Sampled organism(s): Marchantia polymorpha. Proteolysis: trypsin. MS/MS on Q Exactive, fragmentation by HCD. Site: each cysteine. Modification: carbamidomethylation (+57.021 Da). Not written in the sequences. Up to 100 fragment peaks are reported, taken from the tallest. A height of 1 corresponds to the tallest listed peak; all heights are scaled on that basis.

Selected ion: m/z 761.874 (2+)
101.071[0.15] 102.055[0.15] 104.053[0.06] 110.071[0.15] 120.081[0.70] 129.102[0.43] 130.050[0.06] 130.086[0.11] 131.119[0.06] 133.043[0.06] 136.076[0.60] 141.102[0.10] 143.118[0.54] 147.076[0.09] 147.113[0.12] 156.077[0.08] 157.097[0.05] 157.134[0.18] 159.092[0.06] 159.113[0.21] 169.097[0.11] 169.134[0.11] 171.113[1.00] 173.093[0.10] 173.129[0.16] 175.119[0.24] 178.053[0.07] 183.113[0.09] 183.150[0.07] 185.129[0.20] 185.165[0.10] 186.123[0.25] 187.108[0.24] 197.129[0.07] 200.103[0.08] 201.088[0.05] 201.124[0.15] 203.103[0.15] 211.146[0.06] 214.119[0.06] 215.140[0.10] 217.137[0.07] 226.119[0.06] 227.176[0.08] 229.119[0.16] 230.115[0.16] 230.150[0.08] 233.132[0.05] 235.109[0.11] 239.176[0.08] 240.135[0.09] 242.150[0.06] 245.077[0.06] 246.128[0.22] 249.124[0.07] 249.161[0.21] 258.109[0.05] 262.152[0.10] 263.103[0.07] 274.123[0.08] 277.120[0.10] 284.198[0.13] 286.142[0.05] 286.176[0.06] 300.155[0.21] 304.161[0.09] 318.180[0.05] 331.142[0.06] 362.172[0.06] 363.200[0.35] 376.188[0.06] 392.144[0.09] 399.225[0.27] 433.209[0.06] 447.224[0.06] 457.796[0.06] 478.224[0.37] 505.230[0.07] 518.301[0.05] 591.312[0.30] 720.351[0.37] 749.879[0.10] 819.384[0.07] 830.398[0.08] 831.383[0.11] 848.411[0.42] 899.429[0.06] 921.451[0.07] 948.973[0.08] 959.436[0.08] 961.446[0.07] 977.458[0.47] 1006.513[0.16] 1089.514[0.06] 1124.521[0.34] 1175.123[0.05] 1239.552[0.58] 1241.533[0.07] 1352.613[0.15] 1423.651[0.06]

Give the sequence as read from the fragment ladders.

Neutral precursor mass: 1521.733 Da, from m/z 761.874 at charge 2+.

y series, C-terminal end first, starting from the mass of water plus a proton (19.018):
y1 175.119: +156.101 = R
y2 262.152: +87.033 = S
y3 363.200: +101.048 = T
y4 478.224: +115.024 = D
y5 591.312: +113.088 = L/I
y6 720.351: +129.039 = E
y7 848.411: +128.060 = Q
y8 977.458: +129.047 = E
y9 1124.521: +147.063 = F
y10 1239.552: +115.031 = D
Final y -> MH+: 283.19 = a gap that this step does not resolve

b series read N-terminus first; origin at a proton (1.007):
b2 171.113: +170.106 = a gap that could be A + V, or G + L/I
b3 284.198: +113.085 = L/I
b4 399.225: +115.027 = D

Putting the steps together: (170.106 Da)LDFEQELDTSR. This is not a full sequence. L is written for L/I.

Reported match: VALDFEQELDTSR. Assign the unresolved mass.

The gap of 170.106 is VA, calculated 170.106.
Peptide mass: 1521.731 Da (calculated).

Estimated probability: 99%
Assignments: immonium Q = 101.071; immonium E = 102.055; immonium F = 120.081; a2 = 143.118; int AL-CO = 157.134; b2 = 171.113; y1 = 175.119; int AL = 185.129; int LD-CO = 201.124; int LD = 229.119; int EQ-CO = 230.115; int DF-CO = 235.109; int FE-CO = 249.124; int EQ = 258.109; y2 = 262.152; int DF = 263.103; int FE = 277.120; b3 = 284.198; int ALD = 300.155; y3 = 363.200; int LDF = 376.188; int DFE = 392.144; b4 = 399.225; int ALDF = 447.224; y4 = 478.224; int LDFE = 505.230; y5 = 591.312; y6 = 720.351; y7-H2O = 830.398; y7-NH3 = 831.383; y7 = 848.411; y8-H2O = 959.436; y8 = 977.458; y9 = 1124.521; y10 = 1239.552; y11 = 1352.613; y12 = 1423.651